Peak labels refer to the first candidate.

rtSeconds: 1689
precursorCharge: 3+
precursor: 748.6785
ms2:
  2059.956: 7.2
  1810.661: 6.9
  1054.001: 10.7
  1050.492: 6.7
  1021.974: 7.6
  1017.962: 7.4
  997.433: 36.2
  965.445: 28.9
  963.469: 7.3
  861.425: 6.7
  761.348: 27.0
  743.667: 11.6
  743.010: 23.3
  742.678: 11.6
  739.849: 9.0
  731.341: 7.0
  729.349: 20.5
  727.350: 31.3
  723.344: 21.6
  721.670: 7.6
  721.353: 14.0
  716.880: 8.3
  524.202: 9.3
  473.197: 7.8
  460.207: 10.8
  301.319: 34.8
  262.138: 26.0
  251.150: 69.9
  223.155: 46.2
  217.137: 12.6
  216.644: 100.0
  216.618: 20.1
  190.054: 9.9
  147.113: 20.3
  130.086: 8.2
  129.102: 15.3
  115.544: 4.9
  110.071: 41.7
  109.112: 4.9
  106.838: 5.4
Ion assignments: [(110.071, "Imm-H"), (129.102, "y1-18"), (130.086, "y1-17"), (147.113, "y1"), (223.155, "a2"), (251.150, "b2"), (262.138, "y2"), (460.207, "y4-64"), (473.197, "TQQD internal"), (524.202, "y4"), (723.344, "b6"), (727.350, "precursor-64^3+"), (729.349, "y13-64^2+"), (742.678, "precursor-18^3+"), (743.010, "precursor-17^3+"), (761.348, "y13^2+"), (963.469, "b8-17"), (965.445, "y17-64^2+"), (997.433, "y17^2+"), (1054.001, "y18^2+")]
What it could be:
  HLTQQDTRPAEQSLDM(ox)DDK	very likely, 90%
Molecular formula: C90H146N28O37S
Theoretical neutral mass: 2243.0124 Da
Explained intensity: 62%
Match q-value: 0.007
From protein: Band 4.1-like protein 1 (Epb41l1, Q9Z2H5)
Species: Mus musculus
Precursor neutral mass: 2243.014 Da

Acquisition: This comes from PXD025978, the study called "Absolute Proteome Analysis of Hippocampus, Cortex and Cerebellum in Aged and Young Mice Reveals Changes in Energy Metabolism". Sample: Mus musculus. Sample details: strain: C57BL/10J; extract: SDS lysate, MED FASP LysC and trypsin digest. For digestion, trypsin was used. Instrument and fragmentation method: Q Exactive HF, HCD.